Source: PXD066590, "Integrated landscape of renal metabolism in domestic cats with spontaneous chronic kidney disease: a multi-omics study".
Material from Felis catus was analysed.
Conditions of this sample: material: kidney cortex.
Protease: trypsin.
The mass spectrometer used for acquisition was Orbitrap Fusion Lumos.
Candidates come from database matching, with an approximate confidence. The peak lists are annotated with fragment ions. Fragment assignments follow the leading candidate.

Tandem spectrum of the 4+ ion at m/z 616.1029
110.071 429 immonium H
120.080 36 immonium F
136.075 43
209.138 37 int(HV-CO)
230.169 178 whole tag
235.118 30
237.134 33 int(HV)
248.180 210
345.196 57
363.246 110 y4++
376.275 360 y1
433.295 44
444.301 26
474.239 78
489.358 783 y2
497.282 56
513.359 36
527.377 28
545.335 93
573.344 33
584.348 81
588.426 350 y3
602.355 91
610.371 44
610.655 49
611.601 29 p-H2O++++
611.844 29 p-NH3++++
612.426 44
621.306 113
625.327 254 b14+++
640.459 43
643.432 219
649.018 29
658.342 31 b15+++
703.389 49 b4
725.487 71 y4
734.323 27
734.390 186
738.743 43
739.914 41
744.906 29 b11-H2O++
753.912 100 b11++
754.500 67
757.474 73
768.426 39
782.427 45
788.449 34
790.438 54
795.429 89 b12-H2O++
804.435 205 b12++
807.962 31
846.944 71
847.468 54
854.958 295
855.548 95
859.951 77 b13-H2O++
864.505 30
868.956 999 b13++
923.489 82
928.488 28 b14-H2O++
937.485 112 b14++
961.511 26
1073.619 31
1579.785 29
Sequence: TK(tmt)DEFLINSQTTEHVIK(tmt)
Conf.: 25%